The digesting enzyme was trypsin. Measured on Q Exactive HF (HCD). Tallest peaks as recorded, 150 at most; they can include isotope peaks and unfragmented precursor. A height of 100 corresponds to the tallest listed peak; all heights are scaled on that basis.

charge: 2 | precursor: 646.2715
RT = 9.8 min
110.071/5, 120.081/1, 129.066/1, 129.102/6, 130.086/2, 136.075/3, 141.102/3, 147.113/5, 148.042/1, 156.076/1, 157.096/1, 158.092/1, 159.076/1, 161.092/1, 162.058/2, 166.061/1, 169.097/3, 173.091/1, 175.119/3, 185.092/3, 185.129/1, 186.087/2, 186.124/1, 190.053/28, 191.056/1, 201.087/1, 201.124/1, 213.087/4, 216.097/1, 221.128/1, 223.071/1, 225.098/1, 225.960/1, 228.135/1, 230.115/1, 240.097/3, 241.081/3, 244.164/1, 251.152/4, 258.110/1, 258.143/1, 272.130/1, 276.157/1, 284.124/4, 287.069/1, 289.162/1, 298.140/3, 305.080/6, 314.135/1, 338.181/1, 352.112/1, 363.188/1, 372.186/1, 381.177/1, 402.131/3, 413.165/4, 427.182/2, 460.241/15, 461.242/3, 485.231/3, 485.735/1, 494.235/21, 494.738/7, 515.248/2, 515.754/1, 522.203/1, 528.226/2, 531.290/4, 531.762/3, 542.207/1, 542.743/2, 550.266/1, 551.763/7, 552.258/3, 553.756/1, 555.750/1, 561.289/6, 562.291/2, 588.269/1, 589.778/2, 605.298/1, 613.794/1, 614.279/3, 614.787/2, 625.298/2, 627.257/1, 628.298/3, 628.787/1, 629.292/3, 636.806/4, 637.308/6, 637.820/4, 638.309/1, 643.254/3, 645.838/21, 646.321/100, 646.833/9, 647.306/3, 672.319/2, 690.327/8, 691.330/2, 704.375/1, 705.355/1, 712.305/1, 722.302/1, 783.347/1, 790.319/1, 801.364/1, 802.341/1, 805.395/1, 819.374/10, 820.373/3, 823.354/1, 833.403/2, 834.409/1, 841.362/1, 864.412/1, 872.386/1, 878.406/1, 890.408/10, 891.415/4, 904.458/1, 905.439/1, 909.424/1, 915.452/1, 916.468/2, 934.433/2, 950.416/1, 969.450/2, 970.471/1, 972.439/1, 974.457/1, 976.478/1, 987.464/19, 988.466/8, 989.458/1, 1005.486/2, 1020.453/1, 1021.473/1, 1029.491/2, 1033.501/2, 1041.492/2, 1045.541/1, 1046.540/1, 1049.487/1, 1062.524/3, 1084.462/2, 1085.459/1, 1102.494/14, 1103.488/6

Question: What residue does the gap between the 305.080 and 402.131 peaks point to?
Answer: The residue matching the gap of 97.051 is proline (P), residue mass 97.053.

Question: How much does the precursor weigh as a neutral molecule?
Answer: 1290.528 Da, the result of (m/z minus 1.00728) times 2.

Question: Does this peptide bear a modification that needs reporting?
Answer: Yep: acetylation on the N-terminus and oxidation on M1.

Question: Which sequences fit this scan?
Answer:
  (ac)-M(ox)DPAEETPSEK (almost certain, 99%)

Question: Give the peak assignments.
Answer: y1 at 147.113, y2 at 276.157, y3 at 363.188, y4 at 460.241, y5 at 561.289, y6 at 690.327, y7 at 819.374, y8 at 890.408, y9 at 987.464, y9^2 at 494.235, y10 at 1102.494, b1 at 190.053, b2 at 305.080, b3 at 402.131, y1-18 at 129.102, y1-17 at 130.086, y2-18 at 258.143, y6-18 at 672.319, y7-18 at 801.364, y7-17 at 802.341, y9-18 at 969.450, y9-18^2 at 485.231, y10-18^2 at 542.743, b2-64 at 241.081, b2-18 at 287.069, a1 at 162.058, internal-PA-28 at 141.102, internal-PS-28 at 157.096, internal-PA at 169.097, internal-AE-28 at 173.091, internal-PS at 185.092, internal-AE at 201.087, internal-DP at 213.087, internal-DPA at 284.124, internal-PAE at 298.140, internal-PSE at 314.135, internal-DPAE at 413.165, internal-PAEE at 427.182, b1+i at 191.056, y4+i at 461.242, y9-18^2+i at 485.735, y9^2+i at 494.738, y5+i at 562.291, y6+i at 691.330, y7+i at 820.373, y8+i at 891.415, y9+i at 988.466, y10+i at 1103.488

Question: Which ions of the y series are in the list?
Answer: y1, y2, y3, y4, y5, y6, y7, y8, y9 and y10.